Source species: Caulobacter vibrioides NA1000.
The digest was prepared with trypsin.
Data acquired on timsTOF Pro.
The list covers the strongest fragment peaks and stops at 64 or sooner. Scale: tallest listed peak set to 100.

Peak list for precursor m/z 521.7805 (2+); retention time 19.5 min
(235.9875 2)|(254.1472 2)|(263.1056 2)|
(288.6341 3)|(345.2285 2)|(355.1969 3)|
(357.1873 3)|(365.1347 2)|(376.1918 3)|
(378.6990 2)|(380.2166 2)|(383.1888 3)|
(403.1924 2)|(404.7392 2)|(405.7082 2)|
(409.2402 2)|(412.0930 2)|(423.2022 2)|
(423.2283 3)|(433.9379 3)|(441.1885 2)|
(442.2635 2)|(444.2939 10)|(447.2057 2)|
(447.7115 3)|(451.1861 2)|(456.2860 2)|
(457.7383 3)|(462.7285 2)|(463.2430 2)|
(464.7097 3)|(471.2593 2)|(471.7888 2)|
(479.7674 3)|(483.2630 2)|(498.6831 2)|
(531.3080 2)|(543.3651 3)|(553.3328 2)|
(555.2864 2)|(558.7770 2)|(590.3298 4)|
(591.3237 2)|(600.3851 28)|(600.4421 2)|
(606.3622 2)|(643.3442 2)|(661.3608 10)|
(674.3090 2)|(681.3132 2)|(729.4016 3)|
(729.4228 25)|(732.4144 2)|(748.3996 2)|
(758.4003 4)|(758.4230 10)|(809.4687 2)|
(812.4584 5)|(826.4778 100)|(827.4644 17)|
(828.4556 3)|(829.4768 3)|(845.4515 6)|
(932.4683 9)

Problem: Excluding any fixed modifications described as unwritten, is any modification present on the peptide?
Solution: No modifications to list.

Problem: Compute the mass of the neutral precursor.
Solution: The neutral mass is 1041.546 Da, from (m/z − 1.00728) × 2.

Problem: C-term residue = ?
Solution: Arginine, written R.

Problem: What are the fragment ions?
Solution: 345.2285 -> y3 | 444.2939 -> y4 | 543.3651 -> y5 | 600.3851 -> y6 | 729.4228 -> y7 | 826.4778 -> y8 | 404.7392 -> y8-H2O^2

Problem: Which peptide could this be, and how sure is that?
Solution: SEPEGVVVAR 99%

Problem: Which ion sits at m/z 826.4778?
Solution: m/z 826.4778 = y8; the last 8 residues (PEGVVVAR), charge 1+.

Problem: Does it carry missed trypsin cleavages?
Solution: None.

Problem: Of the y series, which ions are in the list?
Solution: y3, y4, y5, y6, y7 and y8.

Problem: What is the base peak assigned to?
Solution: You are looking at y8 at m/z 826.4778, which corresponds to the last 8 residues (PEGVVVAR), charge 1+.